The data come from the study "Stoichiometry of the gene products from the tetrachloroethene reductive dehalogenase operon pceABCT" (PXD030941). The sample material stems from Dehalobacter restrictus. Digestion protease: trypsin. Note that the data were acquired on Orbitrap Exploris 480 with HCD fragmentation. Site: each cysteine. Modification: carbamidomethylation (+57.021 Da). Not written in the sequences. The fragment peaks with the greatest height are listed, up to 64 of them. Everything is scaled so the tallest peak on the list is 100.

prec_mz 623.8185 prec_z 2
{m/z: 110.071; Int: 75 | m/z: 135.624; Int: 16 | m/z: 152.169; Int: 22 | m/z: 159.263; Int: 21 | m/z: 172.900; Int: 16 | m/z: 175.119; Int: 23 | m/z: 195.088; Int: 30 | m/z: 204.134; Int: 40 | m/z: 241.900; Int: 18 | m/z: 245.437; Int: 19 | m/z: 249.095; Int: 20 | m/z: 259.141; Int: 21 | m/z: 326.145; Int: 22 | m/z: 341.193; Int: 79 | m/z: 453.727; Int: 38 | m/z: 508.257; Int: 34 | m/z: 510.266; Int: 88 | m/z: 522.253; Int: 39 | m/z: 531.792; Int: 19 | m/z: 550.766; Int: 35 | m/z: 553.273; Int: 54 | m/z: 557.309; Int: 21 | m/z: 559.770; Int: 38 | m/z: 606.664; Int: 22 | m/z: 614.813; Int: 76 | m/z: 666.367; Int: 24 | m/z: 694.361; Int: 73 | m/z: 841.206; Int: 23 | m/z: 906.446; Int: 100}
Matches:
#1 GREITHPDHGK | very high, 98%
Molecular formula: C52H83N19O17; Monoisotopic mass: 1245.6214 Da; Bonds covered: 5 of 10; Source protein: Translation initiation factor IF-3 (infC, A0A857DKL9); Residues: 124-134; Taxon: Dehalobacter restrictus; Measured neutral mass: 1245.622 Da; Order taken from the database: G1-T5, P7-D8
Fragment assignments:
b8	906.446
y3	341.193
parent-H2O(2+)	614.813
imm H	110.071
b6	694.361
y5	553.273
y2	204.134
b9(2+)	522.253
b8(2+)	453.727
b10(2+)	550.766
y9-H2O(2+)	508.257
internal-HG	195.088
a6	666.367
b3-NH3	326.145
b5	557.309